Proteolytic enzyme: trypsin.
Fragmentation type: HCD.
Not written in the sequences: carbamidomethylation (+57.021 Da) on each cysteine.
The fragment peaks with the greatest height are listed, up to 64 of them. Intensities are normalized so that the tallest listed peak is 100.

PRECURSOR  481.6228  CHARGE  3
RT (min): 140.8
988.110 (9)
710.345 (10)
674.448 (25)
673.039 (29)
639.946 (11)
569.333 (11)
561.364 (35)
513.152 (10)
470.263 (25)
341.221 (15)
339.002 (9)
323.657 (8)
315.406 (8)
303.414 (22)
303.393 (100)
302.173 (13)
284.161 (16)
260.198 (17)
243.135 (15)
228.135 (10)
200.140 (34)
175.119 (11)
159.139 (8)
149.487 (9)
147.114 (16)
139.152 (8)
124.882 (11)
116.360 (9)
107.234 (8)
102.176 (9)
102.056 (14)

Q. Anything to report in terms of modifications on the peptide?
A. None to report.

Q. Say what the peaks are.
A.
561.364,y5
200.140,a2
470.263,b4
674.448,y6
260.198,y2
284.161,internal-LST-H2O
147.114,y1
341.221,b3
102.056,imm E
302.173,internal-LST
569.333,b5
228.135,b2

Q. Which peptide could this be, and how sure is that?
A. NLLEVAELSTLLK
Estimated confidence: confident, 99%
Could also be: none close

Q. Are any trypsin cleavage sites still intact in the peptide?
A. No missed cleavages.

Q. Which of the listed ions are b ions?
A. b2, b3, b4 and b5.

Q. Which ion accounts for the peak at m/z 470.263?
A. At m/z 470.263: b4, corresponding to the first 4 residues (NLLE), charge 1+.